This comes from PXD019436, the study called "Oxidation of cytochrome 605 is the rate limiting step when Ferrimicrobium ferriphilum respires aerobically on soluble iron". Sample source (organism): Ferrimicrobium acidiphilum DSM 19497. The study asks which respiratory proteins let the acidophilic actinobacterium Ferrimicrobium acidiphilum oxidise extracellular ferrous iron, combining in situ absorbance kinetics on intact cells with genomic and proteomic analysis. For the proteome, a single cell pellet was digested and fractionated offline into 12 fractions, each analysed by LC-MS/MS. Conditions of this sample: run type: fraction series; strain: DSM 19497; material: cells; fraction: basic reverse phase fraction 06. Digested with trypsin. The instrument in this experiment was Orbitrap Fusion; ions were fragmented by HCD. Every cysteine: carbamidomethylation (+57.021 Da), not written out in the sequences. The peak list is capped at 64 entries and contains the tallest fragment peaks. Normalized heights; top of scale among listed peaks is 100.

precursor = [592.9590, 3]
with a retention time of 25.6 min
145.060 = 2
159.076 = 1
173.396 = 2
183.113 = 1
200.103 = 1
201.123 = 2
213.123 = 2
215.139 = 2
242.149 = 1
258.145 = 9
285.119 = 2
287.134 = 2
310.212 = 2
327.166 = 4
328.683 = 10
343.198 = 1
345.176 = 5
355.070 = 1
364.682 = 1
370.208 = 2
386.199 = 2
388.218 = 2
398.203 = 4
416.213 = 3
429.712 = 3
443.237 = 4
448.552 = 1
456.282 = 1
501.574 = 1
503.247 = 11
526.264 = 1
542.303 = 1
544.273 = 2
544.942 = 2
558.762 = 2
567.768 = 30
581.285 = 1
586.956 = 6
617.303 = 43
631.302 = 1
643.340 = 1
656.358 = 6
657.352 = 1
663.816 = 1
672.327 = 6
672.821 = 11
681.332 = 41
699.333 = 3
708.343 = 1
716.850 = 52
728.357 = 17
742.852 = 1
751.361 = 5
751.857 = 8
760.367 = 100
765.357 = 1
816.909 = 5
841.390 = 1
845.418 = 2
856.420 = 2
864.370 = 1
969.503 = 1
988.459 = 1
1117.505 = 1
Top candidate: SGLSAQVEFSDGRPGGGR
Certainty: 0.99
Also possible: none close
Chemical formula: C73H117N25O27
Explained intensity: 88%
Bonds covered: 12 of 17
From protein: Uncharacterized protein (FEAC_07620, A0A0D8FVL6)
Neutral mass: 1775.855 Da
Order not shown by the fragments: G12-R13, P14-R18
Peak identities: 760.367: y15++; 716.850: y14++; 617.303: y12++; 681.332: y13++; 567.768: y11++; 672.821: y13-NH3++; 503.247: y10++; 328.683: y7++; 258.145: b3; 751.857: y15-NH3++; 672.327: y13-H2O++; 656.358: y7; 586.956: precursor-H2O+++; 816.909: y16++; 345.176: b4; 751.361: y15-H2O++; 398.203: b5-H2O; 327.166: b4-H2O; 443.237: y5; 429.712: y9++; 416.213: b5; 386.199: y8++; 558.762: y11-H2O++; 544.273: b6; 201.123: LS internal; 845.418: y17++; 287.134: SAQ internal; 145.060: b2; 544.942: y16+++; 388.218: a5; 526.264: b6-H2O; 708.343: y14-NH3++; 841.390: y9-NH3; 1117.505: y11-NH3; 159.076: SA internal; 183.113: LS-H2O internal; 643.340: b7; 200.103: AQ internal